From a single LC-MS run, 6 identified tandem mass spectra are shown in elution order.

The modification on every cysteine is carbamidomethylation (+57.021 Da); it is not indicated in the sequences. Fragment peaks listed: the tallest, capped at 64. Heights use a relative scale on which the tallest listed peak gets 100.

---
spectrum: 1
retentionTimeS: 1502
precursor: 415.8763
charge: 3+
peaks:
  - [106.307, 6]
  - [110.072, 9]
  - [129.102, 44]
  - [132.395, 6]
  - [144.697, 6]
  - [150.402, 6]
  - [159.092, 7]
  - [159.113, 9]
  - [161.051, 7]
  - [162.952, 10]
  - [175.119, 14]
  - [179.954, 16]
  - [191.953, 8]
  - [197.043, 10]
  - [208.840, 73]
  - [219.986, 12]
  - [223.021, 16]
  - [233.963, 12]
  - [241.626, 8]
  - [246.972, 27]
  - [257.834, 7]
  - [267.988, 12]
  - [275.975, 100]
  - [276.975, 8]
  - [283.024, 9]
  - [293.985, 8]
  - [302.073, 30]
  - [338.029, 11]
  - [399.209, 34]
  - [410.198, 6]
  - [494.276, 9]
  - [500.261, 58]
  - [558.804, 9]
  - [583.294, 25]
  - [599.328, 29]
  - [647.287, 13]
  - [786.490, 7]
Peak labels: 175.119 is y1, 399.209 is y3, 647.287 is y5, 500.261 is b5, 599.328 is b6, 583.294 is y5-CH4SO, 241.626 is b5-H2O^2+, 410.198 is p-NH3^3+, 110.072 is H immonium, 159.092 is W immonium
ID: KAGWGVM(+15.99)TSHR
Certainty: 90%
Alternatives: none
Chemical formula: C53H84N18O15S; Calculated mass: 1244.6084 Da; Cleavages seen: 4 of 10; Residues whose order the peaks leave open: K1-G5, M7-T8, S9-H10

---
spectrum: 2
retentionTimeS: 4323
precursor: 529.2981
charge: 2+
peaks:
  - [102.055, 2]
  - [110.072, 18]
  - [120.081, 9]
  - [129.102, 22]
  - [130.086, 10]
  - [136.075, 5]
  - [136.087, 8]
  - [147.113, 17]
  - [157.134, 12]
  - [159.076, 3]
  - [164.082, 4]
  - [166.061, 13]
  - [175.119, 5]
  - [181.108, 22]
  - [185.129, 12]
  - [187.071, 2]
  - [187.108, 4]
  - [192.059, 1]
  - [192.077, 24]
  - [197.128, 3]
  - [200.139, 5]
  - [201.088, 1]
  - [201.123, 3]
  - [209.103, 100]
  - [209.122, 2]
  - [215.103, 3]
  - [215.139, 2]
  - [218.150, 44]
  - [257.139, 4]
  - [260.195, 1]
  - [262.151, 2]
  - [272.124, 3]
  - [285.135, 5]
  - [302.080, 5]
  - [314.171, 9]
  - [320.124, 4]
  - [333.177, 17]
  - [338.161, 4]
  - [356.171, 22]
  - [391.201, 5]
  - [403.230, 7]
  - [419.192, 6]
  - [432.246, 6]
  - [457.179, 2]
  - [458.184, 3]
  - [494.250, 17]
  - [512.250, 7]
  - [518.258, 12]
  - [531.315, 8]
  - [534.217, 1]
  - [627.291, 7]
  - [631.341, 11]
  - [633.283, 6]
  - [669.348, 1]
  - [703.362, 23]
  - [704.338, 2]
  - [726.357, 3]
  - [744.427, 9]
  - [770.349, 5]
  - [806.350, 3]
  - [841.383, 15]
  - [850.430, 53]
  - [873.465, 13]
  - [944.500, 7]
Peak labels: 175.119 is y1, 403.230 is y3, 518.258 is y4, 631.341 is y5, 744.427 is y6, 873.465 is y7, 944.500 is y8, 185.129 is b2, 314.171 is b3, 157.134 is a2, 102.055 is E immonium
ID: LAELLDVER
Certainty: 90%
Alternatives: none
Chemical formula: C46H80N12O16; Calculated mass: 1056.5815 Da; Cleavages seen: 7 of 8; Residues whose order the peaks leave open: V7-E8

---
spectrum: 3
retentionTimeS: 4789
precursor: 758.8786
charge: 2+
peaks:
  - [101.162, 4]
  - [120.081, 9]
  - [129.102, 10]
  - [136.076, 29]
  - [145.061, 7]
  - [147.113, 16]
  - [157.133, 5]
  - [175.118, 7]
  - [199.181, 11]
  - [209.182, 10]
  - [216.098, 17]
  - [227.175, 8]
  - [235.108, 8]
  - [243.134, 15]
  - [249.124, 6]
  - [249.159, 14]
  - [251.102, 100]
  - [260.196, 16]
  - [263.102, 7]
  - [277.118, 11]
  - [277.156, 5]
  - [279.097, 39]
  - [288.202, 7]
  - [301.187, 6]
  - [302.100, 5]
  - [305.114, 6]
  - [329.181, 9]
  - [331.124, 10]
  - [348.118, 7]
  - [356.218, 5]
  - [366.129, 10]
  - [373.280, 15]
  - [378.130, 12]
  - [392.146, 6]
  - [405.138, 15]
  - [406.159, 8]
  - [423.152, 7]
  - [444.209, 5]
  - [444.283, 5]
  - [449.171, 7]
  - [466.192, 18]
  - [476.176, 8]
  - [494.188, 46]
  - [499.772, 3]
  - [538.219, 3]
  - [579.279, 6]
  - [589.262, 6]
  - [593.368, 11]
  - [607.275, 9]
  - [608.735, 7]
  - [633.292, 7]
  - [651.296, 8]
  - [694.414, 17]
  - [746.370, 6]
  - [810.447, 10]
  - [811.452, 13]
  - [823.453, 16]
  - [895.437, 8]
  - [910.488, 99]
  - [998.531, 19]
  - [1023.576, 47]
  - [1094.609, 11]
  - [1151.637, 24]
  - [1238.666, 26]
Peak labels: 147.113 is y1, 260.196 is y2, 373.280 is y3, 593.368 is y5, 694.414 is y6, 823.453 is y7, 910.488 is y8, 1023.576 is y9, 1094.609 is y10, 1151.637 is y11, 1238.666 is y12, 279.097 is b2, 366.129 is b3, 423.152 is b4, 494.188 is b5, 607.275 is b6, 129.102 is y1-H2O, 348.118 is b3-H2O, 405.138 is b4-H2O, 476.176 is b5-H2O, 589.262 is b6-H2O, 251.102 is a2, 466.192 is a5, 579.279 is a6, 145.061 is int SG, 199.181 is int IL-CO, 216.098 is int SGA, 227.175 is int IL, 249.159 is int YI-CO, 277.156 is int YI, 329.181 is int SGAI, 136.076 is Y immonium
ID: DYSGAISETGYILK
Certainty: 99%
Alternatives: none
Chemical formula: C68H105N15O24; Calculated mass: 1515.7457 Da; Cleavages seen: 11 of 13; Residues whose order the peaks leave open: D1-Y2, G10-Y11

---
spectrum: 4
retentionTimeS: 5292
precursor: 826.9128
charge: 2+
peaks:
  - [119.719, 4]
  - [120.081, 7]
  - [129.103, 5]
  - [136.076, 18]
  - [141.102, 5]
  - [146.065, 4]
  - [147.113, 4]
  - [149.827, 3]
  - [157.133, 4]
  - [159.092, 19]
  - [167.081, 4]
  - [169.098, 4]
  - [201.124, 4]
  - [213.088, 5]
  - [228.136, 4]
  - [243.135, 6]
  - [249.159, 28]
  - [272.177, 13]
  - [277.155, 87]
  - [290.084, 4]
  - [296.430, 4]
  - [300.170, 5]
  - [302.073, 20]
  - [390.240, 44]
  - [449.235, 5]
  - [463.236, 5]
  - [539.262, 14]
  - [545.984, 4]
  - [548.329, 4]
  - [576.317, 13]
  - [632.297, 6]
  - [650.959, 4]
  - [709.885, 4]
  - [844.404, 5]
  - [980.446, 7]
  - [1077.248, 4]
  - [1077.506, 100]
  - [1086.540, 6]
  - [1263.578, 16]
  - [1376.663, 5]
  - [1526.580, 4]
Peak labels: 147.113 is y1, 449.235 is y4, 980.446 is y9, 1077.506 is y10, 539.262 is y10^2+, 1263.578 is y11, 632.297 is y11^2+, 1376.663 is y12, 277.155 is b2, 390.240 is b3, 576.317 is b4, 129.103 is y1-H2O, 249.159 is a2, 228.136 is int IN, 243.135 is int EI, 272.177 is int LW-CO, 300.170 is int LW, 136.076 is Y immonium, 159.092 is W immonium
ID: YLLWPSDSEINSTK
Certainty: 90%
Alternatives: none
Chemical formula: C75H113N17O25; Calculated mass: 1651.8094 Da; Cleavages seen: 6 of 13; Residues whose order the peaks leave open: Y1-L2, S6-I10, N11-T13

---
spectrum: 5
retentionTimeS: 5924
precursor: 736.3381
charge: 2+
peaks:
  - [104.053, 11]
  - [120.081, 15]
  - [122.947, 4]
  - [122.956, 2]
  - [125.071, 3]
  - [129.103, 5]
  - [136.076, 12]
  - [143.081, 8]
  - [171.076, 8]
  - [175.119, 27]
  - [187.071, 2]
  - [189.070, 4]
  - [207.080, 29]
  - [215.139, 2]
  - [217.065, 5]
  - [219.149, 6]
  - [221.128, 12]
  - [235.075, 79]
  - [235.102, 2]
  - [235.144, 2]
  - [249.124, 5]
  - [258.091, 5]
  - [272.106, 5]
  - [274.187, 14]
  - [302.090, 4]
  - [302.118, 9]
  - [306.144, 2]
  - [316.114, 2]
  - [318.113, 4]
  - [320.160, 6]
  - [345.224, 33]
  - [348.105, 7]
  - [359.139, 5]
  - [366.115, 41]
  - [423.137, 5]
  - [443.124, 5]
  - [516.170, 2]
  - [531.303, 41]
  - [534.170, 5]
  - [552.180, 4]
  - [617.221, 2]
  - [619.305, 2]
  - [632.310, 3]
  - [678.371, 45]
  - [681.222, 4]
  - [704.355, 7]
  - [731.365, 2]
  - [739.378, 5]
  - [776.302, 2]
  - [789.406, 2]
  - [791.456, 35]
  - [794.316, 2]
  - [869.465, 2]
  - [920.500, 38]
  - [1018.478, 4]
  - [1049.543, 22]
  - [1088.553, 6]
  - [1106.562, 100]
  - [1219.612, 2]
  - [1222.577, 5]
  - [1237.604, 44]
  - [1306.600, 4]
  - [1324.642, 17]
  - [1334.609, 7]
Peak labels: 175.119 is y1, 274.187 is y2, 345.224 is y3, 531.303 is y4, 678.371 is y5, 791.456 is y6, 920.500 is y7, 1049.543 is y8, 1106.562 is y9, 1237.604 is y10, 619.305 is y10^2+, 1324.642 is y11, 235.075 is b2, 366.115 is b3, 423.137 is b4, 552.180 is b5, 681.222 is b6, 1088.553 is y9-H2O, 171.076 is b2-CH4SO, 217.065 is b2-H2O, 302.118 is b3-CH4SO, 348.105 is b3-H2O, 359.139 is b4-CH4SO, 534.170 is b5-H2O, 617.221 is b6-CH4SO, 776.302 is b7-H2O, 207.080 is a2, 187.071 is int GE, 189.070 is int MG, 316.114 is int GEE, 318.113 is int MGE, 104.053 is M immonium, 120.081 is F immonium
ID: M(+15.99)SMGEELFWAVR
Certainty: 99%
Alternatives: none
Chemical formula: C65H98N16O19S2; Calculated mass: 1470.6636 Da; Cleavages seen: 11 of 11; Residues whose order the peaks leave open: none

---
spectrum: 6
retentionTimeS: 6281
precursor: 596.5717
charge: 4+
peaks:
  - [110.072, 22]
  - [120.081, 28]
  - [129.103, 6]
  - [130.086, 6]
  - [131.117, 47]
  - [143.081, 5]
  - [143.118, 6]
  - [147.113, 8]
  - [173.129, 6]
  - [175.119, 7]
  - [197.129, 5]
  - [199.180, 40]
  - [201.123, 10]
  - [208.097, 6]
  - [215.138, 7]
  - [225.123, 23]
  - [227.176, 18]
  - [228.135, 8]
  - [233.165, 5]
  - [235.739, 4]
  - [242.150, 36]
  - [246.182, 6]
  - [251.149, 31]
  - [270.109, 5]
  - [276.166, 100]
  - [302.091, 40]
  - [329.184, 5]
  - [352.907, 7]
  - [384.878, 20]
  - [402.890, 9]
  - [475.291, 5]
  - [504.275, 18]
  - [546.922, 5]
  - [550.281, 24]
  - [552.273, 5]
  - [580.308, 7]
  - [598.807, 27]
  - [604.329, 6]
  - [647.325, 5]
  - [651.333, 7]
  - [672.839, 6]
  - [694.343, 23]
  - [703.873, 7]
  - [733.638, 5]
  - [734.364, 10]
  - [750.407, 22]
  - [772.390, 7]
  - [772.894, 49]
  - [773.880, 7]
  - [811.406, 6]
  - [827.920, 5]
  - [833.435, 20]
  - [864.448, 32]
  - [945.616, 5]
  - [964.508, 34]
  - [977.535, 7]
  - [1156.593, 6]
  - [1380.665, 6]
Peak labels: 147.113 is y1, 694.343 is y6, 864.448 is y8, 977.535 is y9, 251.149 is b2, 550.281 is b9^2+, 598.807 is b10^2+, 647.325 is b11^2+, 703.873 is b12^2+, 129.103 is y1-H2O, 130.086 is y1-NH3, 110.072 is H immonium, 120.081 is F immonium
ID: LHYVDSDRIPPIIGLVDEGFK
Certainty: 90%
Alternatives: none
Chemical formula: C110H171N27O32; Calculated mass: 2382.2583 Da; Cleavages seen: 8 of 20; Residues whose order the peaks leave open: L1-H2, Y3-I9, G14-L15, V16-F20
Probably mixed in: LQSLIEHMVTELDTR [z=3] - 175.119 is y1, 242.150 is b2, 276.166 is y2, 329.184 is b3, 504.275 is y4, 734.364 is y6, 833.435 is y7

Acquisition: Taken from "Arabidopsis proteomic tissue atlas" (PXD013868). The sample was sourced from Arabidopsis thaliana. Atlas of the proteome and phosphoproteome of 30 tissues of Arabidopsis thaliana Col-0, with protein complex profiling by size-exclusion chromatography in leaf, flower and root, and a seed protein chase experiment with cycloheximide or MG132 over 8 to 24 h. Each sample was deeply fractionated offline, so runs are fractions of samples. Digestion: trypsin. Data were collected with HCD fragmentation on Q Exactive HF.